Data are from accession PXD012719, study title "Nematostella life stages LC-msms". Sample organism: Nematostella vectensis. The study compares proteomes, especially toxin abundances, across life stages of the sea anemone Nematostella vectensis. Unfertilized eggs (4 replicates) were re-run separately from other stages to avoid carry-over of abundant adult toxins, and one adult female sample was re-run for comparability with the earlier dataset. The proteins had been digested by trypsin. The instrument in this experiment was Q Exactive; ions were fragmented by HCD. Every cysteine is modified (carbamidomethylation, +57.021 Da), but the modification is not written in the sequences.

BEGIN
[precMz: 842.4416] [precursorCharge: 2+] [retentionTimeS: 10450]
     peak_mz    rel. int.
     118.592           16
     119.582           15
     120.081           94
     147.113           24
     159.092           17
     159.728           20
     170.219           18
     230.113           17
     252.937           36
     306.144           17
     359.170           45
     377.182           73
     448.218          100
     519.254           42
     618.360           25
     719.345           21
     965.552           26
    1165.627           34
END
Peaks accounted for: imm(F) (120.081), y1 (147.113), imm(W) (159.092), b2 (230.113), int(SFA) (306.144), b3-H2O (359.170), b3 (377.182), b4 (448.218), b5 (519.254), y5 (618.360), b7 (719.345), y8 (965.552), y10 (1165.627)
Interpretation: [+43.0058]-VSFAAAELSFWTAIK
ID confidence: high, 90%
Also possible: none
PTMs: carbamylation on the N-terminus; Elemental formula: C80H118N18O22; Precursor error: +1.1 ppm; Backbone bonds with an ion: 7 of 14; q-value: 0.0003; Protein: Uncharacterized protein (NEMVEDRAFT_v1g240344, A7RS81); Residues: 60-74; Species: Nematostella vectensis; Precursor neutral mass: 1682.869 Da